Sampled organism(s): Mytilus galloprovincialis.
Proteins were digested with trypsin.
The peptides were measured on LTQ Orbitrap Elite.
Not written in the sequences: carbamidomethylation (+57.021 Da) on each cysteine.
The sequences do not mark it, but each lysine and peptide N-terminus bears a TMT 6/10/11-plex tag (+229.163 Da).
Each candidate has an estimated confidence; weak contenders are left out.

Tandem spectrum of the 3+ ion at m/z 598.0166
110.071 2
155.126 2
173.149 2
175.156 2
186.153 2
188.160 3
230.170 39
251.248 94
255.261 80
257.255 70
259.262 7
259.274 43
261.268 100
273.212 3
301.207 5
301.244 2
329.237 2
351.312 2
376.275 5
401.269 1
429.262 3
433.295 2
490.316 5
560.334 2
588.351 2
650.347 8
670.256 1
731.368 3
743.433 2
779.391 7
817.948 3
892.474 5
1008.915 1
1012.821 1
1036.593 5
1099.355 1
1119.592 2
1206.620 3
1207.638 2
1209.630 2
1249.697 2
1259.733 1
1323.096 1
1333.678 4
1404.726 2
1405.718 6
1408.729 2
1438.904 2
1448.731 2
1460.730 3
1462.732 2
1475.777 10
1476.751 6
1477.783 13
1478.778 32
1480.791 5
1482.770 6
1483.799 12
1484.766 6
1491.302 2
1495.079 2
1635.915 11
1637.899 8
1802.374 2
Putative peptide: AQGGKIECGGK, probability 90%
PTMs: only the fixed ones
Calculated mass: 1791.0281 Da
Explained intensity: 12%
Bonds covered: 8 of 10
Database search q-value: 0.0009
Source protein: aldehyde dehydrogenase (NAD(+)) (MGAL_10B008825, A0A8B6G8I1)
Position in protein: 192-202
Interpreted peaks:
230.170: cleaved tag
650.347: y4+
779.391: y5+
892.474: y6+
376.275: y1+
301.207: b1+
490.316: y3+
273.212: a1+
429.262: b2+
433.295: y2+
401.269: a2+